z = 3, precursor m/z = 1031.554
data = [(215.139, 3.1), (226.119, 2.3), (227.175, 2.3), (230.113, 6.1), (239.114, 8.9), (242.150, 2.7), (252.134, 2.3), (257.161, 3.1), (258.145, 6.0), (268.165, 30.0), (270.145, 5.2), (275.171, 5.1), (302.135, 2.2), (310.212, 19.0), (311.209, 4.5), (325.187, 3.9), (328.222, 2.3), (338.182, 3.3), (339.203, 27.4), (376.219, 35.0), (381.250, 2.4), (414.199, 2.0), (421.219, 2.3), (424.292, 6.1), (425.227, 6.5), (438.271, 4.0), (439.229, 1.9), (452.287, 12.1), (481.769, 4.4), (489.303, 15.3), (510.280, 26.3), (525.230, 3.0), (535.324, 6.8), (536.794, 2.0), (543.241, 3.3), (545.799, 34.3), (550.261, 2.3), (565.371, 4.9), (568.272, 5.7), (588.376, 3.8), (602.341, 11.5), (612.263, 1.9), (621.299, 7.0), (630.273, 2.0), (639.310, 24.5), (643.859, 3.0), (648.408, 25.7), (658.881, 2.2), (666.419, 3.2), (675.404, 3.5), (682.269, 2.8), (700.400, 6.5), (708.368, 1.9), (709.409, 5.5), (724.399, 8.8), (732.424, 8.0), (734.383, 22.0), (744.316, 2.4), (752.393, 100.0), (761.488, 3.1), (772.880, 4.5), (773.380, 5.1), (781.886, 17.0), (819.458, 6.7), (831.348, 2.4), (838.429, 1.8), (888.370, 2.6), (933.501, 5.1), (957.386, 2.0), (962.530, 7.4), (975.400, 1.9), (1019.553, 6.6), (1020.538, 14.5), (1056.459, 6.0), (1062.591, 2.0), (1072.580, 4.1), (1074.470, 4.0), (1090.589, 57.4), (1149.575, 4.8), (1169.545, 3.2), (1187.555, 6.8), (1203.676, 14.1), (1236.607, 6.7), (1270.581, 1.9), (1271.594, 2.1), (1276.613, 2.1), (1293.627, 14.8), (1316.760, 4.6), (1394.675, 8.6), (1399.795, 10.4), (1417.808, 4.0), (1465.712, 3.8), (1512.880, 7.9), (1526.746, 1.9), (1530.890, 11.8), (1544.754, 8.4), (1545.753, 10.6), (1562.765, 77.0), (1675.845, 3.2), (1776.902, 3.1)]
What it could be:
  HTVTEAIPLGAILTLPATGSESNSGSVITQK, 99%
Modifications: none | Calculated monoisotopic mass: 3091.6401 Da | Share of listed intensity explained: 88% | Backbone bonds with an ion: 28 of 30 | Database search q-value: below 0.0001 | Source protein: Iron-containing alcohol dehydrogenase (VSAL_I1094, B6EJ51) | Organism: Aliivibrio salmonicida | Order not fixed by the main ion series: H1-T2, Q30-K31
Fragment ions:
215.139 → int(LT)
227.175 → int(IL)
230.113 → int(TQ)
239.114 → b2+
242.150 → int(LGA)
252.134 → int(PAT-H2O)
257.161 → y2-H2O+
258.145 → y2-NH3+
268.165 → int(PLG)
270.145 → int(PAT)
275.171 → y2+
302.135 → int(TEA)
310.212 → int(ILT-H2O)
328.222 → int(ILT)
338.182 → b3+
339.203 → int(PLGA)
376.219 → y3+
381.250 → int(IPLG)
414.199 → int(PATGS)
421.219 → b4-H2O+
425.227 → b8++
439.229 → b4+
452.287 → int(PLGAI)
481.769 → b9++
489.303 → y4+
510.280 → b10++
536.794 → b11-H2O++
543.241 → int(PATGSE)
545.799 → b11++
550.261 → b5-H2O+
565.371 → int(PLGAIL)
568.272 → b5+
588.376 → y5+
602.341 → b12++
621.299 → b6-H2O+
639.310 → b6+
658.881 → b13++
675.404 → y6+
700.400 → b14-H2O++
709.409 → b14++
724.399 → a7+
732.424 → y7+
734.383 → b7-H2O+
752.393 → b7+
772.880 → y16-H2O++
773.380 → y16-NH3++
781.886 → y16++
819.458 → y8+
838.429 → y17++
933.501 → y9+
962.530 → b9+
1019.553 → b10+
1020.538 → y10+
1062.591 → a11+
1072.580 → b11-H2O+
1090.589 → b11+
1149.575 → y11+
1203.676 → b12+
1236.607 → y12+
1276.613 → y13-NH3+
1293.627 → y13+
1316.760 → b13+
1394.675 → y14+
1399.795 → b14-H2O+
1417.808 → b14+
1465.712 → y15+
1512.880 → b15-H2O+
1530.890 → b15+
1544.754 → y16-H2O+
1545.753 → y16-NH3+
1562.765 → y16+
1675.845 → y17+
1776.902 → y18+

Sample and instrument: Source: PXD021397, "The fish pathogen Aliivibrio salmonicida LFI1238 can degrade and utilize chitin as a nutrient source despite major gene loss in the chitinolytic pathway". The sample was taken from Aliivibrio salmonicida LFI1238. Sample details: strain: LFI1238; medium: minimal medium with 1% beta-chitin as sole carbon source; time: mid-exponential phase. Proteolysis: trypsin. How were the spectra acquired? On Q Exactive, using HCD.